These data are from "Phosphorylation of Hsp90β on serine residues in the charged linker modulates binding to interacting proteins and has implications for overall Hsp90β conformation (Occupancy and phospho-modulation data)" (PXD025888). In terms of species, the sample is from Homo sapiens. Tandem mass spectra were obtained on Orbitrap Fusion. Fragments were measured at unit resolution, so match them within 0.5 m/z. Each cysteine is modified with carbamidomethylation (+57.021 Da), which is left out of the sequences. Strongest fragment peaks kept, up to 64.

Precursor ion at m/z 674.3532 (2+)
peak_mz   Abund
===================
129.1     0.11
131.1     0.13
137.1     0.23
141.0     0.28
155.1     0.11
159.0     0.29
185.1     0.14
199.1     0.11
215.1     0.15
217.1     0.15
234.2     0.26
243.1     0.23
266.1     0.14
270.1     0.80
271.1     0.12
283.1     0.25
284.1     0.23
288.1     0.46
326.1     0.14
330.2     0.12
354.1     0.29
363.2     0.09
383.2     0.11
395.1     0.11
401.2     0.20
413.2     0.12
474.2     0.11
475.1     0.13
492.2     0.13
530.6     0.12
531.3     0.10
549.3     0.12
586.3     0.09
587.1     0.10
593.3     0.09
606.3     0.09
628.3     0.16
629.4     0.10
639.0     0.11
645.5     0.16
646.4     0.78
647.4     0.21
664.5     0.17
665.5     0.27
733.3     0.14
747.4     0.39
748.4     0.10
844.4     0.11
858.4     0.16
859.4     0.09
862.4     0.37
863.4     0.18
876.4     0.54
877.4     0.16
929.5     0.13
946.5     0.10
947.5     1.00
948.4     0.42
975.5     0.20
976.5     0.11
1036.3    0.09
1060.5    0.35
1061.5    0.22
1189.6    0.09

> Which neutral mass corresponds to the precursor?
The neutral mass is 1346.692 Da, from (m/z − 1.00728) × 2.

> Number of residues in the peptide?
It has 12 residues.

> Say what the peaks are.
y1 +K(+8.01) 155.1
y2 +E 284.1
y3 +E 413.2
y4 +K(+8.01) 549.3
y5 +P 646.4
y6 +T 747.4
y7 +E 876.4
y8 +A 947.5
y9 +L 1060.5
y10 +E 1189.6
y11++ +S 639.0
b2 +AS 159.0
b3 +E 288.1
b4 +L 401.2
y1-H2O 137.1
y2-H2O 266.1
y3-H2O 395.1
y5-H2O 628.3
y7-H2O 858.4
y8-H2O 929.5
b2-H2O 141.0
b3-H2O 270.1
b4-H2O 383.2
a2 131.1
y4-H2O or y9++ 531.3
prec-H2O++ 665.5
y5 isotope 647.4
y6 isotope 748.4
y7 isotope 877.4
y8 isotope 948.4
y9 isotope 1061.5

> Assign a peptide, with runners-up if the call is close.
ASELAETPK(+8.01)EEK(+8.01), almost certain

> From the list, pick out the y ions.
y1, y2, y3, y4, y5, y6, y7, y8, y9, y10 and y11.

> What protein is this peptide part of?
Speckle targeted PIP5K1A-regulated poly(A) polymerase (TUT1, Q9H6E5), residues 323 to 334.

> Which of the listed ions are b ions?
b2, b3 and b4.